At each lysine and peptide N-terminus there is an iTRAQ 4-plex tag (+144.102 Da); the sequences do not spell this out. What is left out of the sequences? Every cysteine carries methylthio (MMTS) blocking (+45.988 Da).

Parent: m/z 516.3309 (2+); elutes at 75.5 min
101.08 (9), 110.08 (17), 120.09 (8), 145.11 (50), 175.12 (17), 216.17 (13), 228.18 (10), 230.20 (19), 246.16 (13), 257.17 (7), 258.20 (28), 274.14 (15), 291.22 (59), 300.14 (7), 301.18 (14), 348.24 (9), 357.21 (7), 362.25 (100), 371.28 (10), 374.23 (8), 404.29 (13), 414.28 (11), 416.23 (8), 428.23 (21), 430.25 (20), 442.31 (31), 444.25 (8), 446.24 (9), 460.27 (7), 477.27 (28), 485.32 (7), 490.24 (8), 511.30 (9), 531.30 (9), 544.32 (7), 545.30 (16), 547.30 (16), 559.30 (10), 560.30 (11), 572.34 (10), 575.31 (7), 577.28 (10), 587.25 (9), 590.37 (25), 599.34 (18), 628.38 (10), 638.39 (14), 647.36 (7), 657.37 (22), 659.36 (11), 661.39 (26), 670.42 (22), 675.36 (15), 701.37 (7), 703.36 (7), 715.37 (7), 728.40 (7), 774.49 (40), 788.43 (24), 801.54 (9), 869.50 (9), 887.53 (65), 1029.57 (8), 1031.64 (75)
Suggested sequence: LLALDAK (99%)
Modifications: only the fixed ones
Calculated mass: 1030.6630 Da
Mass error: -15.3 ppm
Intensity explained: 34%
Cleavages seen: 6 of 6
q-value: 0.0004
Source protein: Succinate--CoA ligase [ADP-forming] subunit beta (sucC, B5EMG2)
Taxon: Acidithiobacillus ferrooxidans
Precursor neutral mass: 1030.647 Da
Fragment assignments: 291.22 -> y1; 362.25 -> y2; 477.27 -> y3; 590.37 -> y4; 661.39 -> y5; 774.49 -> y6; 258.20 -> b1; 371.28 -> b2; 442.31 -> b3; 670.42 -> b5; 572.34 -> y4-H2O

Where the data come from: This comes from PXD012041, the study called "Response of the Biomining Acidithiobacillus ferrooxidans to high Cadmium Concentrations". The origin of the sample is Acidithiobacillus ferrooxidans ATCC 53993. Conditions of this sample: strain: ATCC 53993; material: cells; itraq mix: control (114), adapted to 100 mM CdSO4 (115), 60 min shock in 75 mM CdSO4 (116). Digestion enzyme: trypsin. Note that the instrument was TripleTOF 5600.